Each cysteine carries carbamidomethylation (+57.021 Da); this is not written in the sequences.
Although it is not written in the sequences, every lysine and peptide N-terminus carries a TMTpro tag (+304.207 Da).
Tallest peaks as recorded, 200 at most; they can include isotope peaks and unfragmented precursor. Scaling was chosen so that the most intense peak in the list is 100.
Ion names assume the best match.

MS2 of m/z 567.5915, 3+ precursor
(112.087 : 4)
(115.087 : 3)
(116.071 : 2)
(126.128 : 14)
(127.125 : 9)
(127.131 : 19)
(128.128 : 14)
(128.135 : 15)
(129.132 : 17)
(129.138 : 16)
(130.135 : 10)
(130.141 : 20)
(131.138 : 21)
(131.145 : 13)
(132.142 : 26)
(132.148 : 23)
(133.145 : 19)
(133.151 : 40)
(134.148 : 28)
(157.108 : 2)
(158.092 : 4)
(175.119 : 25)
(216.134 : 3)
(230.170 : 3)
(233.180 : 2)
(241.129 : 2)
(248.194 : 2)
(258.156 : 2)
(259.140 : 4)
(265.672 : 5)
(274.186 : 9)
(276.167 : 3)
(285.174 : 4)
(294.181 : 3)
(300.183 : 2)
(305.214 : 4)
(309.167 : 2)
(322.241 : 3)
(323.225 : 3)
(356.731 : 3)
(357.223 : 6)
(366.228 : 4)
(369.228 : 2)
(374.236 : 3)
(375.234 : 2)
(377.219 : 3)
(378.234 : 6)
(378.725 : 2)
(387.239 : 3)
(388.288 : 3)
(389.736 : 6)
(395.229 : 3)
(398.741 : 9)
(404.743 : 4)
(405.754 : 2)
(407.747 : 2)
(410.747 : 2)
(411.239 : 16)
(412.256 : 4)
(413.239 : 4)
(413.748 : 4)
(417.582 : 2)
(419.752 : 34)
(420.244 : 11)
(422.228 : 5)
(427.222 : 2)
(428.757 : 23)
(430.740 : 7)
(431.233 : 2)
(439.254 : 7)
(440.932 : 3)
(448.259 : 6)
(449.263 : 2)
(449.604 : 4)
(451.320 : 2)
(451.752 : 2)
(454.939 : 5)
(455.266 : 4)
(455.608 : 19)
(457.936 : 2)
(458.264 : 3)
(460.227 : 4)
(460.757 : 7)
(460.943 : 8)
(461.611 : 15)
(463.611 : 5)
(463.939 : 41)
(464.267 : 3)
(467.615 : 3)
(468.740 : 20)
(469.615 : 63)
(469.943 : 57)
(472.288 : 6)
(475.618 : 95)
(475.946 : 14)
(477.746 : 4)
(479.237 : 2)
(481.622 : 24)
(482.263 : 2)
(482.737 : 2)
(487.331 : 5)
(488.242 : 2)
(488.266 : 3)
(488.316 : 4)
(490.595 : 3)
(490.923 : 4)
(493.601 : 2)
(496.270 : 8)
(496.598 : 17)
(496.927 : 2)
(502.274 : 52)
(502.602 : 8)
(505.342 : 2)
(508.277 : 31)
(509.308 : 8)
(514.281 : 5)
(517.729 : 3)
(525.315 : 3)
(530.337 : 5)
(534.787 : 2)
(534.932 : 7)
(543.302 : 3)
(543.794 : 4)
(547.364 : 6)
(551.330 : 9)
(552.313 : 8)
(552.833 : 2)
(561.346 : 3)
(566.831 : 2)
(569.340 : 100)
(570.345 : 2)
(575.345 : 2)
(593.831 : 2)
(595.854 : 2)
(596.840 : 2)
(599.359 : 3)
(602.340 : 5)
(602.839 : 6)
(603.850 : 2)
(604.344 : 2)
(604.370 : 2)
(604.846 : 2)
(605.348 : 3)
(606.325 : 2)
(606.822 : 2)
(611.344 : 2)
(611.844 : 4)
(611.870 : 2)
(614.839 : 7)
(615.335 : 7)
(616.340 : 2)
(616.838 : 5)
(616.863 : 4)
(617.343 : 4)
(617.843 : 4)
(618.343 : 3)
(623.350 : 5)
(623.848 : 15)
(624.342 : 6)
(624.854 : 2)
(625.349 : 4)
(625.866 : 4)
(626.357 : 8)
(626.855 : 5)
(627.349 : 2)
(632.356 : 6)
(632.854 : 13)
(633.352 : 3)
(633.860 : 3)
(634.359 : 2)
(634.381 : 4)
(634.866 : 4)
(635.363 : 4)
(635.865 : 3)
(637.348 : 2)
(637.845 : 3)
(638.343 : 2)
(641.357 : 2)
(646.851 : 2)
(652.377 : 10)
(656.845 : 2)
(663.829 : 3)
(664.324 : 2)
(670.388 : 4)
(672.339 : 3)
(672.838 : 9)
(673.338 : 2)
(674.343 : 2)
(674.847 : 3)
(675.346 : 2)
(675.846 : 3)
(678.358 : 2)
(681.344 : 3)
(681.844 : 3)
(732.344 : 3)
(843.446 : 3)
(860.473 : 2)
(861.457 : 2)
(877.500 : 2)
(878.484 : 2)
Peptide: unidentified
Neutral mass: 1699.753 Da

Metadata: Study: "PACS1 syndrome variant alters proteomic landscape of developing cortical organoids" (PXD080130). This one is from Homo sapiens. Conditions of this sample: material: cortical organoids. The proteins had been digested by trypsin. Acquired on Orbitrap Fusion Lumos with HCD.